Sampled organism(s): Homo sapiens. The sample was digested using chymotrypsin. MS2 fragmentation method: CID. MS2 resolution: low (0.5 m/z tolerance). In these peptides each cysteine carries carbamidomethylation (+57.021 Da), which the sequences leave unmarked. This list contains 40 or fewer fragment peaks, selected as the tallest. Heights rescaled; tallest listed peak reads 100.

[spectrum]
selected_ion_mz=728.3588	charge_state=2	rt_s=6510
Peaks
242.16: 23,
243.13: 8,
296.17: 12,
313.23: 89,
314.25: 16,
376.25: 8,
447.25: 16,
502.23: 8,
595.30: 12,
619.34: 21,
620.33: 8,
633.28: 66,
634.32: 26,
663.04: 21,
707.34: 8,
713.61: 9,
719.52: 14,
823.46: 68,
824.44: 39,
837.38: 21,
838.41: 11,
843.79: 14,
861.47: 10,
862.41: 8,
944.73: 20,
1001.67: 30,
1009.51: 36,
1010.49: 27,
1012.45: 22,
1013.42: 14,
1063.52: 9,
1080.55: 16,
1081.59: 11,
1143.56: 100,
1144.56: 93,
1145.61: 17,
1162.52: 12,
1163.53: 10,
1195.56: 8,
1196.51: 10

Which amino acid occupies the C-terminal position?
That is leucine or isoleucine (L/I).

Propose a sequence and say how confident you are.
QLAPGQEVWADEL, probability 99%

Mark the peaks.
- b2, 242.16
- b3-17, 296.17
- b3, 313.23
- y3, 376.25
- y4, 447.25
- b6, 595.30
- y5, 633.28
- y5 isotope, 634.32
- b7-17, 707.34
- precursor-18^2, 719.52
- b8, 823.46
- b8 isotope, 824.44
- y7, 861.47
- b9, 1009.51
- b9 isotope, 1010.49
- b10-17, 1063.52
- b10, 1080.55
- b10 isotope, 1081.59
- y10, 1143.56
- b11, 1195.56
- y11-18, 1196.51

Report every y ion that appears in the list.
y3, y4, y5, y7 and y10.

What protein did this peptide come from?
IgGFc-binding protein (FCGBP, Q9Y6R7), residues 807 to 819.

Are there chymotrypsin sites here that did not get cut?
The number of missed sites is 2: after L2 and W9.